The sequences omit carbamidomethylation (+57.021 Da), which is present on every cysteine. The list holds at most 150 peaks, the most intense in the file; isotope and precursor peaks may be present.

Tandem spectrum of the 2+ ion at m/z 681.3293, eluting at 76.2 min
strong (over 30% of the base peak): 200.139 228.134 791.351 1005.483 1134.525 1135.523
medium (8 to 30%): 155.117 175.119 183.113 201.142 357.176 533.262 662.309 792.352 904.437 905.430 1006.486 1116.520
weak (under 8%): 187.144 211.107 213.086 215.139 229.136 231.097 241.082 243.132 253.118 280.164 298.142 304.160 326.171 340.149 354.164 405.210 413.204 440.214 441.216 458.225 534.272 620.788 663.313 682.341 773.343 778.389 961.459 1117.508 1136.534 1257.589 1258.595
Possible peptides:
- NIETIEEQTER - 99%
Mods: none
Mass error: -2.2 ppm
Matched intensity: 88%
Backbone bonds with an ion: 9 of 10
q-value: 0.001
Protein match: NAD-dependent malic enzyme (maeA, Q9HYD5)
Location: 47-57
Protein's organism: Pseudomonas aeruginosa
Peptide ends: one end was not made by the enzyme
Order not fixed by the main ion series: N1-I2
Explained peaks:
200.139 → a2
1134.525 → y9
1005.483 → y8
1135.523 → y9 M+1
791.351 → y6
228.134 → b2
1006.486 → y8 M+1
904.437 → y7
662.309 → y5
792.352 → y6 M+1
1116.520 → y9-18
175.119 → y1
533.262 → y4
357.176 → b3
201.142 → a2 M+1
440.214 → b4-18
773.343 → y6-18
663.313 → y5 M+1
211.107 → b2-17
405.210 → y3
1117.508 → y9-17
231.097 → internal-ET
304.160 → y2
340.149 → b3-17
243.132 → internal-IE
213.086 → internal-ET-18
187.144 → internal-TI-28
1136.534 → y9 M+2
458.225 → b4
215.139 → internal-TI
441.216 → b4-18 M+1
229.136 → b2 M+1

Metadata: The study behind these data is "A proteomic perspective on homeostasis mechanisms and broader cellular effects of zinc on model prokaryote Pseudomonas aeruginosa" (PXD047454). Sample from Pseudomonas aeruginosa PAO1. Experimental condition: material: cells; medium: M9 minimal medium; time: 16 h (mid-log phase). Digestion protease: trypsin. Spectrometer: Q Exactive.